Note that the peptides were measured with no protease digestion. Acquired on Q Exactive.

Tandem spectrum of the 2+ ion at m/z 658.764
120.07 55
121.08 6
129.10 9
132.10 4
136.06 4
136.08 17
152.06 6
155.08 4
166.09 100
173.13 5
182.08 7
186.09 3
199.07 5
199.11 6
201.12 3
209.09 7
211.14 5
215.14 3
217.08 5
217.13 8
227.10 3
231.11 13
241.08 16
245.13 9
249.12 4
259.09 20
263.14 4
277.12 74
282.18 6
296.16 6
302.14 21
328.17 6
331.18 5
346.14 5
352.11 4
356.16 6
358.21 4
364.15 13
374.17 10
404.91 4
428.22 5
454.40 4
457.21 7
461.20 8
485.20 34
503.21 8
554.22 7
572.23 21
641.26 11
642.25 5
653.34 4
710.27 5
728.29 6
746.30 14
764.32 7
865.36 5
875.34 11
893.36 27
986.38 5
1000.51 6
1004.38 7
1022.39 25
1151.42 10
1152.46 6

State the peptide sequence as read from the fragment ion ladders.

With m/z 658.764 and charge 2+, the precursor has a neutral mass of 1315.513 Da.

Reading the b ions from the N-terminus, with a proton (1.007) as the start:
b2 227.10: +226.09 = a gap consistent with E + P
b3 374.17: +147.07 = F
b4 503.21: +129.04 = E
b ion 764.32: +261.11 = a gap consistent with F + N
b ion 893.36: +129.04 = E
b ion 1022.39: +129.03 = E
b ion 1151.42: +129.03 = E
The last b ion falls 147.09 short of MH+ minus water, which corresponds to F

These steps get as far as <226.09>FE<261.11>EEEF, leaving the gaps open.

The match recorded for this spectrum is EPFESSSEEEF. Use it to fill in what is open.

226.09 Da is EP, whose residues add up to 226.095.
261.11 Da is SSS, whose residues add up to 261.096.
The whole peptide comes to 1315.509 Da, against 1315.513 measured.

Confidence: very strong, 99%
Annotation: 166.09 y1, 227.10 b2, 374.17 b3, 503.21 b4, 764.32 b7, 893.36 b8, 1022.39 b9, 1151.42 b10, 277.12 y2-H2O, 209.09 b2-H2O, 356.16 b3-H2O, 485.20 b4-H2O, 572.23 b5-H2O, 746.30 b7-H2O, 875.34 b8-H2O, 1004.38 b9-H2O, 199.11 a2, 865.36 a8, 199.07 internal-ES-H2O, 217.08 internal-ES, 217.13 internal-PF-CO, 241.08 internal-EE-H2O, 245.13 internal-PF, 259.09 internal-EE, 364.15 internal-FES, 461.20 internal-PFES